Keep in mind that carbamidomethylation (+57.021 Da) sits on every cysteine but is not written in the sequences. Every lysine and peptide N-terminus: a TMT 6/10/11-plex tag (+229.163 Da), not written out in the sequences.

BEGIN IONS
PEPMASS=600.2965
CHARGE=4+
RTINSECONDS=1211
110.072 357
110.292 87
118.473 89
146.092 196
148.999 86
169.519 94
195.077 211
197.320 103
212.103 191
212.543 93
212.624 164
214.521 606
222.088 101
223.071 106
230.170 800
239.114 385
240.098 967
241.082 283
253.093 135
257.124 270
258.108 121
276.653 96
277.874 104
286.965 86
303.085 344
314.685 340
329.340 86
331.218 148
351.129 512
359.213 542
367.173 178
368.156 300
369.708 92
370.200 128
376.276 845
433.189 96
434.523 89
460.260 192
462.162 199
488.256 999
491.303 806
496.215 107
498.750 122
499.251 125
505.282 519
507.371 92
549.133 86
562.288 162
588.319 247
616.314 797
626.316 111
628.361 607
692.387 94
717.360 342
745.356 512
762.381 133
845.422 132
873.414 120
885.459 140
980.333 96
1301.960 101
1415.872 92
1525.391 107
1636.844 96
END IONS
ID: EEQEQQQQQQEQHDK
Match confidence: 0.99
Lower-ranked matches: none
Mods: only the fixed ones
Chemical formula: C92[13C]8H158N28[15N]2O38
Calculated mass: 2397.1562 Da
Bond coverage: 9 of 14
Residues the ladder does not order: E11-Q12
Matched peaks: immonium H 110.072 | intact tag 230.170 | int. EQ-18 240.098 | int. HD 253.093 | int. QQ 257.124 | int. EQ 258.108 | y3(2+) 314.685 | a1 331.218 | b1 359.213 | y4-18(2+) 369.708 | y4-17(2+) 370.200 | y1 376.276 | a2 460.260 | b2 488.256 | y2 491.303 | y6-17(2+) 498.750 | y6-17(2+) M+1 499.251 | y7-18(2+) 562.288 | a3 588.319 | b3 616.314 | y8-18(2+) 626.316 | y3 628.361 | a4 717.360 | b4 745.356 | a5 845.422 | b5 873.414 | y5 885.459

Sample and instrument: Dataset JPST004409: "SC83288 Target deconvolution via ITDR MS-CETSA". Organism(s): Plasmodium falciparum. Target deconvolution of the antimalarial compound SC83288 in live Plasmodium falciparum using isothermal dose-response mass spectrometry cellular thermal shift assay (ITDR-MS-CETSA). Cells were treated with a 10-point drug concentration range plus DMSO, heated at one of four temperatures (37, 50, 55, 60 °C), and the dose series was multiplexed by TMT labelling and split into 20 high-pH fractions per temperature. Experimental condition: run type: fraction series; material: live cells; treatment: SC83288 dose series and vehicle (DMSO); thermal challenge temperature: 37 °C; TMT channels: 10-point SC83288 concentration range and DMSO; fraction: 8. Digestion enzyme: trypsin. MS/MS on Q Exactive, fragmentation by HCD.